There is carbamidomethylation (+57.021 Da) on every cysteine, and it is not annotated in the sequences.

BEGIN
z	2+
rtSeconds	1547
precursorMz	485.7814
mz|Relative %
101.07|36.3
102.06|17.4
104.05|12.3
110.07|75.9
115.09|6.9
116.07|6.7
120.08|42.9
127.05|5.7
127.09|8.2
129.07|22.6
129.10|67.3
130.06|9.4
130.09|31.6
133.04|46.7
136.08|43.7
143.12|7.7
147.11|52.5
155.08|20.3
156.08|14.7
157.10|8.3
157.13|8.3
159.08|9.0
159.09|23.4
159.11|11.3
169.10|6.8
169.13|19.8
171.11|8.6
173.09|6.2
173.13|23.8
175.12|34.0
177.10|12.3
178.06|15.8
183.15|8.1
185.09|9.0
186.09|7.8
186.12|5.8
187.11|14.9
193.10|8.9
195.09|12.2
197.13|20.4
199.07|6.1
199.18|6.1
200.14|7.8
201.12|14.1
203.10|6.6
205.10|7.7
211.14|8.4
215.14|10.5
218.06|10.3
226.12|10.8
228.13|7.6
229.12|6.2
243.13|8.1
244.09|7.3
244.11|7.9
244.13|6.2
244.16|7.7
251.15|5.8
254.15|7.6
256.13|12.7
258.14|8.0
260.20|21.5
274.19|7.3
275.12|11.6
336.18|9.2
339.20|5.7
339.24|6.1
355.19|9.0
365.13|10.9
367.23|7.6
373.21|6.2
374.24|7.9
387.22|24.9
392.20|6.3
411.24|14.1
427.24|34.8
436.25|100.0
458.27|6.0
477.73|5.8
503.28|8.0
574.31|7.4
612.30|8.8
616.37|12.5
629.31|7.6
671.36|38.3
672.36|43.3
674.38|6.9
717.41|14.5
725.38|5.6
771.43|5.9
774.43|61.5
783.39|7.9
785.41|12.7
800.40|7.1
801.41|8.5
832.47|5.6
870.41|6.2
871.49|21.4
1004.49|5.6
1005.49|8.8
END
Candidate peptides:
  VPGTLENIK (confident)
PTMs: none
Chemical formula: C43H75N11O14
Theoretical neutral mass: 969.5495 Da
Backbone bonds with an ion: 8 of 8
Protein match: Prefoldin subunit 5-like isoform X1 (LOC116289090, A0A6P8HGW3)
Precursor neutral mass: 969.548 Da
Termini: one end was not made by the enzyme
Fragment matches:
imm. E 102.06
y1-H2O 129.10
y1-NH3 130.09
y1 147.11
a2 169.13
b2 197.13
b3 254.15
int PGT 256.13
y2 260.20
b4 355.19
y3 374.24
y8-H2O 2+ 427.24
y8 2+ 436.25
y4 503.28
int PGTLEN 612.30
y5 616.37
y6 717.41
y7 774.43
y8 871.49

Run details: Species sampled: Actinia fragacea. Proteome survey of the sea anemone Actinia fragacea, comparing the venomous nematocyst extract with four tissues (acrorhagi, tentacles, mesenteric filaments, column) and mucus secretion. Nematocysts were isolated from pooled tentacles of specimen batches, and tissues and mucus were dissected from three specimens, to catalogue toxins, antimicrobial peptides and other bioactive proteins. Sample details: extract: SDT buffer protein extract, trypsin digest. Digested with trypsin. The measurements used Q Exactive HF as the mass spectrometer and HCD for fragmentation.